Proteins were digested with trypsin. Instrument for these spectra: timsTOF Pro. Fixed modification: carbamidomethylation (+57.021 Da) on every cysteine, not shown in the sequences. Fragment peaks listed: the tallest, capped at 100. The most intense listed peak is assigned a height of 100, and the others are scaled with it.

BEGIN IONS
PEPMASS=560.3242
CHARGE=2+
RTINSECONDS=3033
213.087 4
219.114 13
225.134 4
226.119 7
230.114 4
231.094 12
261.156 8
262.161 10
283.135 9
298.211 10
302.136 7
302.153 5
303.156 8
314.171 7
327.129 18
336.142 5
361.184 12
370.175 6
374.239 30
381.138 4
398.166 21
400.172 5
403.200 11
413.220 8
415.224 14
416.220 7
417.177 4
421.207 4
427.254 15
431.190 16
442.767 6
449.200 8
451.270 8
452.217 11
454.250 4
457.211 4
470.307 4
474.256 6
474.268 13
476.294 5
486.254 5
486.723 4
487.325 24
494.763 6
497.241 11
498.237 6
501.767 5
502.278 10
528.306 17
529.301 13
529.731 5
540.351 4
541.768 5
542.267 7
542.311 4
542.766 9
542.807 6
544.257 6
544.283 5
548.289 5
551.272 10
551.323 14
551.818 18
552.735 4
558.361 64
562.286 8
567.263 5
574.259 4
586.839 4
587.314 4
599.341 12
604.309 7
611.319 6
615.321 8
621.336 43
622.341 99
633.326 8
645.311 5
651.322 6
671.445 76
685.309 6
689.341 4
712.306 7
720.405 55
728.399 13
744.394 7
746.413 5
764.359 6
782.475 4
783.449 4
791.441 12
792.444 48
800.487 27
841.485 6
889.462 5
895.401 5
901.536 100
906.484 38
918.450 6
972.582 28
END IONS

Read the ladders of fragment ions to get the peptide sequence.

The precursor's neutral mass is 1118.634 Da, given m/z 560.3242 and charge 2+.

The y series is read from the C-terminus and starts from water plus a proton (19.018):
y2 261.156: +242.138 = a gap (could be E + L/I, or K + N, in either order)
y3 374.239: +113.083 = L/I
y4 487.325: +113.086 = L/I
y5 558.361: +71.036 = A
y6 671.445: +113.084 = L/I
y7 800.487: +129.042 = E
y8 901.536: +101.049 = T
y9 972.582: +71.046 = A
Step from the final y ion to the whole peptide (MH+): 147.06 = F

Here is the b series, read from the N-terminus and starting from a proton (1.007):
b2 219.114: +218.107 = a gap (could be A + F, in either order)
b4 449.200: +230.086 = a gap (could be E + T, in either order)
b5 562.286: +113.086 = L/I
b6 633.326: +71.040 = A
b7 746.413: +113.087 = L/I
(MH+ - H2O) less the final b ion: 355.22 = a gap (residues unknown)

That gives FATELALL[242.138 Da]; these steps do not settle the rest. Each L may be isoleucine.

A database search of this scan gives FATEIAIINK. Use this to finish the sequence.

242.138: NK, 242.138 by calculation
The peptide's calculated mass is 1118.634 Da.

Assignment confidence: very strong, 99%
Assignments: b2 219.11, y2 261.16, IAI internal 298.21, ATE internal 302.14, b3-H2O 302.15, EIA internal 314.17, y3 374.24, a4 421.21, EIAI internal 427.25, b4-H2O 431.19, b4 449.20, y8 2+ 451.27, y4 487.33, b5-H2O 544.28, prec-H2O 2+ 551.32, prec-NH3 2+ 551.82, y5 558.36, b5 562.29, b6-H2O 615.32, b6 633.33, y6 671.45, b7-H2O 728.40, b7 746.41, y7-H2O 782.48, y7 800.49, b8-H2O 841.49, y8 901.54, y9 972.58